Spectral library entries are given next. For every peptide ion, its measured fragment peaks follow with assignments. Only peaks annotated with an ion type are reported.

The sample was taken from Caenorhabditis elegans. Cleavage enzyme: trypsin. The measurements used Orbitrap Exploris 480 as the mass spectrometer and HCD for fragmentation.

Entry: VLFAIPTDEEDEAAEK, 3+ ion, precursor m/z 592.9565
120.08 (44) [immonium F] 129.10 (15) [y_1-H2O] 147.11 (43) [y_1] 185.16 (100) [a_2] 191.12 (20) [int FA-CO] 213.16 (51) [b_2] 217.08 (15) [int TD] 219.11 (38) [int FA]
245.08 (22) [int DE] 276.16 (13) [y_2] 314.13 (16) [int PTD] 332.20 (37) [int LFA] 347.19 (16) [y_3] 360.23 (36) [b_3] 418.23 (15) [y_4] 431.27 (66) [b_4]
443.18 (13) [int PTDE] 544.34 (21) [b_5] 547.27 (18) [y_5] 617.26 (46) [y_11²⁺] 662.29 (48) [y_6] 791.34 (36) [y_7] 920.38 (23) [y_8] 1035.42 (32) [y_9]
1136.45 (17) [y_10] 1233.51 (27) [y_11]
Chance of being right: 99%

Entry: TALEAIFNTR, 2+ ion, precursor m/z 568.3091
120.08 (9) [immonium F] 145.10 (51) [a_2] 157.13 (8) [int AL-CO] 173.09 (76) [b_2] 175.12 (7) [y_1] 185.13 (7) [int AL] 215.14 (19) [int LE-CO] 243.13 (28) [int LE]
268.17 (4) [b_3-H2O] 276.17 (4) [y_2] 286.18 (16) [b_3] 314.17 (14) [int ALE] 373.18 (4) [y_3-NH3] 387.22 (3) [a_4] 390.21 (13) [y_3] 397.21 (4) [b_4-H2O]
415.22 (7) [b_4] 468.24 (4) [b_5-H2O] 482.26 (2) [y_8²⁺] 486.26 (6) [b_5] 520.25 (3) [y_4-NH3] 537.28 (50) [y_4] 633.33 (4) [y_5-NH3] 650.36 (43) [y_5]
721.40 (100) [y_6] 832.43 (7) [y_7-H2O] 850.44 (89) [y_7] 963.52 (47) [y_8]
Chance of being right: 99%

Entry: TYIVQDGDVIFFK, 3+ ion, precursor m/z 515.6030
136.07 (100) [immonium Y] 147.11 (13) [y_1] 185.16 (30) [int IV-CO] 213.16 (15) [int IV] 237.12 (35) [a_2] 261.16 (11) [int IF] 265.12 (46) [b_2] 294.18 (28) [y_2]
378.20 (28) [b_3] 441.25 (35) [y_3] 554.34 (38) [y_4]
Chance of being right: 99%

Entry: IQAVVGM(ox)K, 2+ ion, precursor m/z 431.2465
129.10 (23) [y_1-H2O] 130.09 (7) [y_1-NH3] 147.11 (12) [y_1] 200.10 (5) [int QA] 214.15 (8) [a_2] 225.12 (26) [b_2-NH3] 230.15 (6) [y_2-CH4SO] 242.15 (65) [b_2]
287.17 (12) [y_3-CH4SO] 294.15 (10) [y_2] 313.19 (20) [b_3] 351.17 (42) [y_3] 386.24 (21) [y_4-CH4SO] 450.24 (34) [y_4] 485.31 (11) [y_5-CH4SO] 549.30 (19) [y_5]
556.34 (93) [y_6-CH4SO] 620.34 (100) [y_6] 684.40 (18) [y_7-CH4SO] 731.38 (27) [y_7-NH3] 748.40 (27) [y_7]
Chance of being right: 99%